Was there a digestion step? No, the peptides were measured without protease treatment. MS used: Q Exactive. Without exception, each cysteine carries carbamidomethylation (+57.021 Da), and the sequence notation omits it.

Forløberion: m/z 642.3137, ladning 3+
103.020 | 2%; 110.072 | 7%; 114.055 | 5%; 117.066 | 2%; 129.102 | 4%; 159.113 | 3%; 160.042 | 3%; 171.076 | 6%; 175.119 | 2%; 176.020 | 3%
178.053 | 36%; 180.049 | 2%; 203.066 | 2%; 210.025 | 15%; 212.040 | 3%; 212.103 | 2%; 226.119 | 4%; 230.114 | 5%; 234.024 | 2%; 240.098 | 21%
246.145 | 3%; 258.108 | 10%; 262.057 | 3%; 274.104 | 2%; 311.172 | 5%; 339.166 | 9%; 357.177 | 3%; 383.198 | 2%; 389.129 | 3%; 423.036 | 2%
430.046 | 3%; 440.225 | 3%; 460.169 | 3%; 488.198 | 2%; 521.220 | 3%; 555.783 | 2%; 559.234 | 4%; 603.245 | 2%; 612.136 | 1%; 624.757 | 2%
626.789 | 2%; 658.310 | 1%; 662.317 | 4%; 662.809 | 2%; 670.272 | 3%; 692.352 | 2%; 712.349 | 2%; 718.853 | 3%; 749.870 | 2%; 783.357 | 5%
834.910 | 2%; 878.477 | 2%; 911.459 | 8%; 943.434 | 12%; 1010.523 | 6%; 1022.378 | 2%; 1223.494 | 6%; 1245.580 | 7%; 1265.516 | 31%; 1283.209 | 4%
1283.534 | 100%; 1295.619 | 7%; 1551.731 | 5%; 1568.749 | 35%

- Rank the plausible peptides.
    [Acetyl]-AGSVADSDAVVKLDDGHLN 99%

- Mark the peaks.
  246.145  y2
383.198  y3
440.225  y4
670.272  y6
783.357  y7
911.459  y8
1010.523  y9
1568.749  y15
114.055  b1
171.076  b2
258.108  b3
357.177  b4
212.103  y4-NH3^2+
1551.731  y15-NH3
240.098  b3-H2O
339.166  b4-H2O
230.114  a3
274.104  int ADS
389.129  int ADSD
110.072  Imm-H